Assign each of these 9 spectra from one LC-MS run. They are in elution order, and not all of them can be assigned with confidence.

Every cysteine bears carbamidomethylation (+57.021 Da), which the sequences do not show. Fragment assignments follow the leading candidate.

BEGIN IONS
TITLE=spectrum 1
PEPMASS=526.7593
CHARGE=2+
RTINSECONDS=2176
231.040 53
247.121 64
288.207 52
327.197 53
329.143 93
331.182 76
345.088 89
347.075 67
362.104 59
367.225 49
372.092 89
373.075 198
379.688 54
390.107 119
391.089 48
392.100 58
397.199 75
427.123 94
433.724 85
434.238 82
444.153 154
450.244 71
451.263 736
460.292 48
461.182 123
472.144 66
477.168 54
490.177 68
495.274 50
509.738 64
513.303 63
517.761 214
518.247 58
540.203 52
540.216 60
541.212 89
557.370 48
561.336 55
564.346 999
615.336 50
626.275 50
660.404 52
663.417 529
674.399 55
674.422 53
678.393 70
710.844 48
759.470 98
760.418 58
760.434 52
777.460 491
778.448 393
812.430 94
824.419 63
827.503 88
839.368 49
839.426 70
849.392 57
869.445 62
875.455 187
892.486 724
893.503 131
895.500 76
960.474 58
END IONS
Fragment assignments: y3 at 451.263, y4 at 564.346, y5 at 663.417, y6 at 777.460, y7 at 892.486, b3 at 390.107, y3-NH3 at 434.238, y6-NH3 at 760.434, y7-NH3 at 875.455, b3-H2O at 372.092, b4-NH3 at 472.144, prec-H2O^2 at 517.761, prec-NH3^2 at 518.247, int. N[Deamidated]NV at 329.143
Candidates, best first:
#1 CN[Deamidated]NVLYIR | 85%
#2 CNN[Deamidated]VLYIR | 10%
Modifications: deamidation on N2
Precursor error: -7.6 ppm
Bonds covered: 5 of 7
Observed mass: 1051.504 Da
Stretches of unproven order: Y6-R8

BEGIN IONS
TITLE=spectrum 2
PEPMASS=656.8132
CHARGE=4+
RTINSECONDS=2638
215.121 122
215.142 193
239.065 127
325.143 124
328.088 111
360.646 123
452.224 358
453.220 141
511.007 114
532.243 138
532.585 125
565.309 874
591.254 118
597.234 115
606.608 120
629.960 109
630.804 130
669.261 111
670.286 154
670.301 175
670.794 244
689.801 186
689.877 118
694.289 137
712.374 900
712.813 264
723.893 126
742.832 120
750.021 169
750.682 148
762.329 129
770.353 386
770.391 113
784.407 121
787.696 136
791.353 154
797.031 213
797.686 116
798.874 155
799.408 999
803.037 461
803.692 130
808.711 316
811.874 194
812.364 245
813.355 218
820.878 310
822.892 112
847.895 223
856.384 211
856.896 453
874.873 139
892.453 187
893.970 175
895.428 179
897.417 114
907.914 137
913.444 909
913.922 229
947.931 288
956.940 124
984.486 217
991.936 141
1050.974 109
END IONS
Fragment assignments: y3 at 452.224, y4 at 565.309, y5 at 712.374, y6 at 799.408, y7 at 913.444, y8 at 984.486, y21^3 at 808.711, b14^2 at 770.353, b15^2 at 820.878, b18^2 at 956.940, b15-H2O^2 at 811.874, b15-NH3^2 at 812.364, b18-H2O^2 at 947.931
Candidates, best first:
#1 SIGTLTAHDRDEENTANSFLNYR | 90%
Modifications: none
Precursor error: -1.0 ppm
Bonds covered: 8 of 22
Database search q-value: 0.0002
Observed mass: 2623.224 Da
Stretches of unproven order: S1-I2, G3-N14, N21-R23

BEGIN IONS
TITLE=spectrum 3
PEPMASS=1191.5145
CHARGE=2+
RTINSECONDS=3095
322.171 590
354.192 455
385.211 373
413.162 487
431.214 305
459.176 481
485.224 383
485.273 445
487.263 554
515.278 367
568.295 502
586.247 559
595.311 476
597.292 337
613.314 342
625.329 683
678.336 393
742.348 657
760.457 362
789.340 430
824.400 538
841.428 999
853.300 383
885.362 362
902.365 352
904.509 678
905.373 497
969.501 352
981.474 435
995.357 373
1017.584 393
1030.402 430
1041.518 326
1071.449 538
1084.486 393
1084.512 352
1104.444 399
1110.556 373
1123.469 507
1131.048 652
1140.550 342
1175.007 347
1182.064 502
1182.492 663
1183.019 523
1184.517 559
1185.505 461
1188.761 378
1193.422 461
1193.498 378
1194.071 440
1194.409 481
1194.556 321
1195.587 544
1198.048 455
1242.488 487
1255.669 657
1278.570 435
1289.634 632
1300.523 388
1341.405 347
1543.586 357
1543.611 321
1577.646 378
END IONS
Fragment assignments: none made
Candidates, best first: no peptide assigned
Observed mass: 2381.014 Da

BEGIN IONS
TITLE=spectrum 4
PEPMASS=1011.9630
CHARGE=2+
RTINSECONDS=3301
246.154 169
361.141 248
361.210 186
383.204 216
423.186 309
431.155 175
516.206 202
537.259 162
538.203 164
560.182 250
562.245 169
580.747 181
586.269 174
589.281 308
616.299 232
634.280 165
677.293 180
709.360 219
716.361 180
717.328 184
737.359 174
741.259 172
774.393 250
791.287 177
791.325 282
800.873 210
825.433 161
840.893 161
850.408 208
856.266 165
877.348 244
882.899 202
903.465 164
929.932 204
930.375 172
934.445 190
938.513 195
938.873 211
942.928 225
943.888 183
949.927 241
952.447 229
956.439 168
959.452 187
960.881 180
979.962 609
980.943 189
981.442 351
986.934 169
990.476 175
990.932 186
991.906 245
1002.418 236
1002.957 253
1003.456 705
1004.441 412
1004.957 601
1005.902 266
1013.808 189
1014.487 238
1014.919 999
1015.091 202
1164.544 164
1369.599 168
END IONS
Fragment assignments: none made
Candidates, best first: unassigned
Observed mass: 2021.911 Da

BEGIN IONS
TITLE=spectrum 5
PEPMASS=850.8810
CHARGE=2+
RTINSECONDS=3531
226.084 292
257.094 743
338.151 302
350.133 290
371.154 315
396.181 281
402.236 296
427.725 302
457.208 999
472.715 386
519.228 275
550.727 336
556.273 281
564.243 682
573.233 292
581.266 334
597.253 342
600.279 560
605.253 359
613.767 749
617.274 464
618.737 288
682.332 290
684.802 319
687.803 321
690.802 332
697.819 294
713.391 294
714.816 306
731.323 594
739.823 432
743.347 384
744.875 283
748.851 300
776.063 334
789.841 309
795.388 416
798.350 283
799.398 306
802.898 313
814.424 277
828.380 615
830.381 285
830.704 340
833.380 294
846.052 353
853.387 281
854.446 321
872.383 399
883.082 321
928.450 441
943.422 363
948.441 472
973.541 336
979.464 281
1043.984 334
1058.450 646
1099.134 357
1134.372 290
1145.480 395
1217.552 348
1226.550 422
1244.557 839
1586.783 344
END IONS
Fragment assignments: y4 at 457.208, y5 at 556.273, b7 at 743.347, b8 at 872.383, b9 at 943.422, b10 at 1058.450, b11 at 1145.480, b12 at 1244.557, b14^2 at 739.823, b11-H2O^2 at 564.243, b12-H2O at 1226.550, b12-H2O^2 at 613.767, b13-NH3^2 at 687.803, b14-NH3^2 at 731.323
Candidates, best first:
#1 GHIYQGSEADSVFSGF | 85%
Modifications: none
Precursor error: -0.2 ppm
Bonds covered: 7 of 15
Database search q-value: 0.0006
Observed mass: 1699.747 Da
Stretches of unproven order: G1-S7, F13-S14, G15-F16

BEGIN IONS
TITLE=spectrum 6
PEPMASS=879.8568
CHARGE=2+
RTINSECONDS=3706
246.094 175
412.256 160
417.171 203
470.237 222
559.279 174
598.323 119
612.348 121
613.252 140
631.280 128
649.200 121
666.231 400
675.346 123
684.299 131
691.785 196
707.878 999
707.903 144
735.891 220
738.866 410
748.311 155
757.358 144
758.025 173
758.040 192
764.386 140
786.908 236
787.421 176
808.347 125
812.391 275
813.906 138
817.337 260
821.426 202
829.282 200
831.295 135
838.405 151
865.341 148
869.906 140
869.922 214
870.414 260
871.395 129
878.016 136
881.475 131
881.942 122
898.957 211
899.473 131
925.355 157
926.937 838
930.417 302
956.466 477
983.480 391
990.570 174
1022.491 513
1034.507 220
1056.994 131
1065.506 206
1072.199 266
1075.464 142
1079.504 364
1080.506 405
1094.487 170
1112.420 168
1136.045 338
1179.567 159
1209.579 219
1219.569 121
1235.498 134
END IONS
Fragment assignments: y5 at 666.231, y6 at 829.282, b3 at 417.171, b5 at 631.280, b7 at 817.337, b8 at 930.417, y5-NH3 at 649.200, y7-NH3 at 925.355, b5-H2O at 613.252, b6-H2O at 684.299, b9-H2O at 1075.464, b10-H2O at 1235.498
Candidates, best first:
#1 ETWVDADLYCQNMN | 85%
Modifications: only the fixed ones
Precursor error: -2.0 ppm
Bonds covered: 5 of 13
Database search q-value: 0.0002
Observed mass: 1757.699 Da
Stretches of unproven order: E1-W3, V4-D5, A6-D7, C10-N14

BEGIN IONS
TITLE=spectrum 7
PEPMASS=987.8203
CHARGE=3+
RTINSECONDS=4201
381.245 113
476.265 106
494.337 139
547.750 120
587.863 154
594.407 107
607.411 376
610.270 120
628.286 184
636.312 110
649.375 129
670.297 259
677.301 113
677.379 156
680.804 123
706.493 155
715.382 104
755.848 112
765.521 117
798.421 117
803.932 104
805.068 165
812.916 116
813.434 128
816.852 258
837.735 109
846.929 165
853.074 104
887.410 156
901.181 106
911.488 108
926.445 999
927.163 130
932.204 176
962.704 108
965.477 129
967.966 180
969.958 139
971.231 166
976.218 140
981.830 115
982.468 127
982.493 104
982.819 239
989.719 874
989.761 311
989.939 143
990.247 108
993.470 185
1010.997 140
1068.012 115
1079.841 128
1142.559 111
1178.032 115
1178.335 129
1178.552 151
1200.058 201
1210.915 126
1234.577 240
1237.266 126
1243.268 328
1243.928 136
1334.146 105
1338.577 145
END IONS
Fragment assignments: y11^2 at 680.804, y14^2 at 816.852, y21^2 at 1178.032, y22^2 at 1234.577, b5 at 494.337, b6 at 607.411, b7 at 706.493, prec-H2O^3 at 981.830
Candidates, best first:
#1 AIPLVLVSGNHDIGNTPTAETVEEFCR with a sodium ion in place of a proton (+21.982 Da) (unlocalised) | 30%
Observed mass: 2960.439 Da

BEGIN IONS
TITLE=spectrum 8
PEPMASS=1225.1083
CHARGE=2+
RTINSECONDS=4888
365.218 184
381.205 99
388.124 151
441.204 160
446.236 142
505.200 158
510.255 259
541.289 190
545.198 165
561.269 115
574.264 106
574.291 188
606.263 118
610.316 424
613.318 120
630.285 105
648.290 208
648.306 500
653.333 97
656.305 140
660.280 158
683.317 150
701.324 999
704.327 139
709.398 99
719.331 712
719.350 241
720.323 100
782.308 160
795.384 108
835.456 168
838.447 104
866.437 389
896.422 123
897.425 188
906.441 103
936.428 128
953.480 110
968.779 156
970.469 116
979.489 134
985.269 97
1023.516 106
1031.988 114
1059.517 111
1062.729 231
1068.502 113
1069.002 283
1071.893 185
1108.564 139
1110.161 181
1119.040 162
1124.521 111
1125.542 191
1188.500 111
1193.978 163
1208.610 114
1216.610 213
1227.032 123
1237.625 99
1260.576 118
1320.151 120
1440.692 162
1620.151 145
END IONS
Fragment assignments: y3 at 381.205, y4 at 510.255, y7 at 795.384, y8 at 896.422, y10 at 1124.521, y11 at 1237.625, y20^2 at 1068.502, b5 at 561.269, b6 at 648.306, b7 at 719.331, b10 at 970.469, b14 at 1440.692, y11-H2O^2 at 610.316, y19-H2O^2 at 979.489, y20-H2O^2 at 1059.517, b6-H2O at 630.285, b7-H2O at 701.324, prec-NH3^2 at 1216.610, int. PGPL at 365.218, y20^2 13C at 1069.002
Candidates, best first:
#1 TLVCSSAPGPLELDLTGDLESFK | 90%
Modifications: only the fixed ones
Precursor error: -3.0 ppm
Bonds covered: 12 of 22
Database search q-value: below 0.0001
Observed mass: 2448.202 Da
Stretches of unproven order: T1-V3, C4-S5, P8-P10, L11-E12, G17-L19, S21-K23

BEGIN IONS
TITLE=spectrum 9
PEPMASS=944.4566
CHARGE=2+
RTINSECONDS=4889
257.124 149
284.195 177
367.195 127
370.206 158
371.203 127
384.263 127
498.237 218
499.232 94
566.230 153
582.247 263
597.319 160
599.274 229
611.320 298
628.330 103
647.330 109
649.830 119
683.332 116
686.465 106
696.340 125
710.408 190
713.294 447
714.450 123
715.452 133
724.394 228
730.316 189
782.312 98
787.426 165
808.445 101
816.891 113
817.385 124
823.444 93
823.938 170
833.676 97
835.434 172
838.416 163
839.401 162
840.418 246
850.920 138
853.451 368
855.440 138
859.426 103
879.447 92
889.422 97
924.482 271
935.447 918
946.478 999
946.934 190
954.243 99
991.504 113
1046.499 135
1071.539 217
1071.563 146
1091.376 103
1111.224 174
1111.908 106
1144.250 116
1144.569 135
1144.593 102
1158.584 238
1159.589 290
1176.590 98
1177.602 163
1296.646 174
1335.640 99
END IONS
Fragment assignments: y3 at 367.195, y4 at 498.237, y5 at 611.320, y6 at 724.394, y7 at 853.451, y8 at 924.482, y9 at 1071.563, y10 at 1158.584, b2 at 257.124, b3 at 370.206, b5 at 599.274, b6 at 730.316, y7-H2O at 835.434, b5-NH3 at 582.247, b6-NH3 at 713.294, prec-H2O^2 at 935.447, y10 13C at 1159.589
Candidates, best first:
#1 QQLN[Deamidated]NMSFAEIIMGYK | 60%
#2 QQLNN[Deamidated]MSFAEIIMGYK | 40%
Observed mass: 1886.899 Da

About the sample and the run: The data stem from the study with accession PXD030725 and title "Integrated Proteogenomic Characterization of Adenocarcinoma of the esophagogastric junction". The biological material was derived from Homo sapiens. Sample conditions: material: esophagogastric junction tissue. Digestion of the proteins employed trypsin. Run on autoflex.